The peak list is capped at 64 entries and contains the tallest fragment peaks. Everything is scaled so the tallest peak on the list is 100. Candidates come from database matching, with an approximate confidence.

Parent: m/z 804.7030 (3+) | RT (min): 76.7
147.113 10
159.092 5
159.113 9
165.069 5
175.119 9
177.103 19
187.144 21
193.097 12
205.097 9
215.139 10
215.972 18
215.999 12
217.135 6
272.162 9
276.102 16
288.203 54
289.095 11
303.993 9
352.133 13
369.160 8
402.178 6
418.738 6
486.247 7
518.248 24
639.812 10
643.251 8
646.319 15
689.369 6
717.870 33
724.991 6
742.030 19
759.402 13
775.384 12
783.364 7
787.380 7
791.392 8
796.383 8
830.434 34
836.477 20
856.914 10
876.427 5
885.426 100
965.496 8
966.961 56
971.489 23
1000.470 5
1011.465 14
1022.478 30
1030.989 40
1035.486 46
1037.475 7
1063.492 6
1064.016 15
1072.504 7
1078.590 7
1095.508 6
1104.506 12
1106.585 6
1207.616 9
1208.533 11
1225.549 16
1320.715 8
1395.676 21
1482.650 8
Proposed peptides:
1. GFM[+15.9949]QYGYDGRDYLALNEDLR | tentative
2. GFM[+15.9949]QYGYDGRDYIALNEDLR | tentative
Measured neutral mass: 2411.087 Da
Matched peaks (top candidate): y15^2 at 885.426, y16^2 at 966.961, y2 at 288.203, y17^2 at 1030.989, y7 at 830.434, y12^2 at 717.870, y17-17^2 at 1022.478, a2 at 177.103, int. M[+15.9949]Q at 276.102, y5 at 646.319, y6 at 759.402, b3 at 352.133, y13^2 at 775.384, y18^2 at 1104.506, y14^2 at 856.914, y1 at 175.119, b2 at 205.097, b5 at 643.251, y18-64^2 at 1072.504, y18-18^2 at 1095.508, y9 at 1106.585, y15-18^2 at 876.427

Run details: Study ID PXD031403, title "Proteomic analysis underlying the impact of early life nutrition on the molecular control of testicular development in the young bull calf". The analysed material came from Bos taurus. The sample: material: testes parenchyma. Digestion of the proteins employed trypsin. Note that the data were acquired on Q Exactive with HCD fragmentation.